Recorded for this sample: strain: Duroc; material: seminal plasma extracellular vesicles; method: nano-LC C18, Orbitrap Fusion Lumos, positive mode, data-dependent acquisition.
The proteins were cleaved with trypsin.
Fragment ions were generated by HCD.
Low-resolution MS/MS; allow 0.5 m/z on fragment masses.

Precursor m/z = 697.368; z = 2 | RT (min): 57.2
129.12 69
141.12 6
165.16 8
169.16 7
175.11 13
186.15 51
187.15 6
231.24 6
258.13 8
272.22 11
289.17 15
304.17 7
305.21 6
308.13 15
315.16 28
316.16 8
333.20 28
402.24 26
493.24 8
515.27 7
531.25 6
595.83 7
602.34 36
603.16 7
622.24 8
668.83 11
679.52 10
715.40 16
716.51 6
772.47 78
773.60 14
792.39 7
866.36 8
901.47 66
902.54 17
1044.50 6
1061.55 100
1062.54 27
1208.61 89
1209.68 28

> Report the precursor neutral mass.
M = (m/z − 1.00728) × 2 = 1392.721 Da.

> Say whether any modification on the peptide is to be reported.
Yes; carbamidomethylation on C4.

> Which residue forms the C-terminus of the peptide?
Arginine, symbol R.

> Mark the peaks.
y1 +R = 175.11, y2 +N = 289.17, y3 +L = 402.24, y4 +I = 515.27, y5 +S = 602.34, y6 +L = 715.40, y7 +G = 772.47, y8 +E = 901.47, y9 +C[+57.0215] = 1061.55, y9(2+) = 531.25, y10 +F = 1208.61, y11(2+) +K = 668.83, b2 +GK = 186.15, b3 +F = 333.20, b4 +C[+57.0215] = 493.24, b5 +E = 622.24, b7 +GL = 792.39, y2-NH3 = 272.22, y9-NH3 = 1044.50, y10-H2O(2+) = 595.83, b2-NH3 = 169.16, b3-H2O = 315.16, y5 isotope = 603.16, y6 isotope = 716.51, y7 isotope = 773.60, y8 isotope = 902.54, y9 isotope = 1062.54, y10 isotope = 1209.68

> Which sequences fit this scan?
GKFC[+57.0215]EGLSILNR
P(correct): 99%

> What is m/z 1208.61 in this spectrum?
m/z 1208.61 represents y10, namely the last 10 residues (FCEGLSILNR), charge 1+.